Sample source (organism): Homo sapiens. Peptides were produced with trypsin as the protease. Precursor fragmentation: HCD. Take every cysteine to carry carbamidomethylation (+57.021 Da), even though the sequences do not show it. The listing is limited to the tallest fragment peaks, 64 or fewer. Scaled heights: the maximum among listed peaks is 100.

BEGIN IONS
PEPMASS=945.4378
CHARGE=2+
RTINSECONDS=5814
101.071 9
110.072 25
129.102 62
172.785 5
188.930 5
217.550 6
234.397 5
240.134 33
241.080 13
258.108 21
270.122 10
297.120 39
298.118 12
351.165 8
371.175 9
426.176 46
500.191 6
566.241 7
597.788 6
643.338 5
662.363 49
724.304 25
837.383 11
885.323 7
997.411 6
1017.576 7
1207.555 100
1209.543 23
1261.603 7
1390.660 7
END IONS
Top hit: (-17.03)-QWQEKPLCLGTSGSCR
Match confidence: 90%
Alternatives: nothing close
Modifications: cyclisation to pyroglutamate on the N-terminus
Molecular formula: C79H124N24O26S2
Calculated mass: 1888.8560 Da
Precursor mass error: +2.7 ppm
Intensity explained: 41%
Precursor neutral mass: 1888.861 Da
Fragment matches:
- y11, 1207.555
- b3, 426.176
- y7, 724.304
- b2, 298.118
- y8, 837.383
- a2, 270.122
- imm. Q, 101.071
- int(PLC), 371.175
- y5, 566.241
- y9, 997.411